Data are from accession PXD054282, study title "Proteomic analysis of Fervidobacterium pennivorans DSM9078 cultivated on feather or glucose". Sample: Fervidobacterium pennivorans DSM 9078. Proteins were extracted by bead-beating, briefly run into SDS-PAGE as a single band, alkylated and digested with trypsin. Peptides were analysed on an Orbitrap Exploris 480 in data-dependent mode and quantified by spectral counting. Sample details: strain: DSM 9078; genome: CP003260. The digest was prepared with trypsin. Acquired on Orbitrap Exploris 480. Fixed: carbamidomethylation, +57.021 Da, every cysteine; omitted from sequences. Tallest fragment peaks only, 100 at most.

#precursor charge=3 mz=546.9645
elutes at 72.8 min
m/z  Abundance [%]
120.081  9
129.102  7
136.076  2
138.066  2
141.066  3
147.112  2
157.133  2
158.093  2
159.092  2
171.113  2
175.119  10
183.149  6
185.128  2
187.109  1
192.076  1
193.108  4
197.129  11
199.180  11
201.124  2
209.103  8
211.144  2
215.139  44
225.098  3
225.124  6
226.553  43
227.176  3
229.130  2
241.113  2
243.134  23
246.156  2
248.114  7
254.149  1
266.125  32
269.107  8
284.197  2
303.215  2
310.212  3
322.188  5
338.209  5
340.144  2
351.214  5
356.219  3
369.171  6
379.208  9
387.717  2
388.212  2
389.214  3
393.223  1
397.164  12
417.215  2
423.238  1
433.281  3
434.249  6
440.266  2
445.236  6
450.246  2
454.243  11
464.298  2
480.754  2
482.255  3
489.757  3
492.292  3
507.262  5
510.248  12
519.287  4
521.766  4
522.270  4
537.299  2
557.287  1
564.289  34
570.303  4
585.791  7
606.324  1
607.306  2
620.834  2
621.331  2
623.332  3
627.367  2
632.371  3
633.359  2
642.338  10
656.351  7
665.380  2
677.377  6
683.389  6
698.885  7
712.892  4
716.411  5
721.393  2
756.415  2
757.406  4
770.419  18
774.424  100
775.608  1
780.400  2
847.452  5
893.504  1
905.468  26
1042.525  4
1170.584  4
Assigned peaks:
120.08: immonium F
158.09: y1-NH3
171.11: IG internal
175.12: y1
183.15: PI-CO internal
199.18: LI-CO internal
209.10: AH internal
211.14: PI internal
215.14: a2
225.12: b2-H2O
227.18: LI internal
229.13: y2-NH3
241.11: HM-CO internal
243.13: b2
246.16: y2
266.13: GAH internal
269.11: HM internal
284.20: IIG internal
338.21: b3-H2O
340.14: AHM internal
356.22: b3
379.21: y8-NH3++
387.72: y8++
393.22: y3
397.16: GAHM internal
450.25: y4
507.26: y5
521.77: y10++
522.27: y10++ isotope
557.29: y11++
564.29: y6
585.79: y12++
642.34: y13++
677.38: y7
698.89: y14++
716.41: b7-H2O
757.41: y8-NH3
774.42: y8
847.45: b8-H2O
905.47: y9
1042.53: y10
1170.58: y12
Best candidate: ELIIGAHMPIGGGFAR
Est. probability: 0.99
Molecular formula: C74H119N21O19S
Calculated mass: 1637.8712 Da
Share of listed intensity explained: 64%
Protein's organism: Fervidobacterium pennivorans
Precursor neutral mass: 1637.872 Da